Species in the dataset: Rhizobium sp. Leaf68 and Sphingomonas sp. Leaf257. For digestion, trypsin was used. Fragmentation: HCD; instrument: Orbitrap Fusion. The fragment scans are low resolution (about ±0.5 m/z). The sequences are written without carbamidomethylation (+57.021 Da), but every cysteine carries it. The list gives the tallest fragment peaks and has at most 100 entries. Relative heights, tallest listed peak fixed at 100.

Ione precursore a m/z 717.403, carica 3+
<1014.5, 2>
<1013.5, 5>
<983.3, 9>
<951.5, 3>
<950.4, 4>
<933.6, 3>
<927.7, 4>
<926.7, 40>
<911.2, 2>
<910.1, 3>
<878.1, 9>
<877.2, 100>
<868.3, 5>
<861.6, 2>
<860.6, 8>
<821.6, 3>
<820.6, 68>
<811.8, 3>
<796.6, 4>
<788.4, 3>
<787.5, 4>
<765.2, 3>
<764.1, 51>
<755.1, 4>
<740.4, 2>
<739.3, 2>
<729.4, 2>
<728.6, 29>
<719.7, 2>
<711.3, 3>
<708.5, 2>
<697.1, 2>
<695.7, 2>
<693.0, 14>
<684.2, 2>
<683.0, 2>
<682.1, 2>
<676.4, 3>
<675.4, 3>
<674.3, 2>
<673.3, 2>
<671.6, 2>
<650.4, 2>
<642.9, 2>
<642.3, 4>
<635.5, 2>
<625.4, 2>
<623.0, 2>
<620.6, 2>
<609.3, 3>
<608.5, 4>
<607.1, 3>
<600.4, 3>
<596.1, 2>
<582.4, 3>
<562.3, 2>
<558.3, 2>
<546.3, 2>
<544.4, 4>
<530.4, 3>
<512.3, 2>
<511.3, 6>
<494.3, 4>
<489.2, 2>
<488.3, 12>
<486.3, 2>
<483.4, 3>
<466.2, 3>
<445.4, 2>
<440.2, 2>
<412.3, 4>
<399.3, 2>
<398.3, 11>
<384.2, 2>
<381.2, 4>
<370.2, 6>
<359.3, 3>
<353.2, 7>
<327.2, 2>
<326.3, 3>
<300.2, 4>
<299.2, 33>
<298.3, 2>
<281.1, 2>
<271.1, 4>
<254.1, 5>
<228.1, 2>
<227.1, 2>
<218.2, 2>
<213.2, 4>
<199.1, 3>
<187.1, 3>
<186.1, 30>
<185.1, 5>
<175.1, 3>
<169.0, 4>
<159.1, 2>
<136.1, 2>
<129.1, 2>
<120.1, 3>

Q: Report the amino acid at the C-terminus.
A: Arginine, written R.

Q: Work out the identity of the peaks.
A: 175.1 -> y1; 359.3 -> y3; 488.3 -> y4; 787.5 -> y7; 1013.5 -> y9; 642.3 -> y11 2+; 693.0 -> y12 2+; 728.6 -> y13 2+; 764.1 -> y14 2+; 820.6 -> y15 2+; 877.2 -> y16 2+; 926.7 -> y17 2+; 983.3 -> y18 2+; 186.1 -> b2; 299.2 -> b3; 398.3 -> b4; 511.3 -> b5; 169.0 -> b2-NH3; 381.2 -> b4-NH3; 494.3 -> b5-NH3; 399.3 -> b4 isotope; 489.2 -> y4 isotope; 512.3 -> b5 isotope; 1014.5 -> y9 isotope

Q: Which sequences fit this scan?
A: ANLVIIAATNRPEAIDEALR
Confidence: very strong, 99%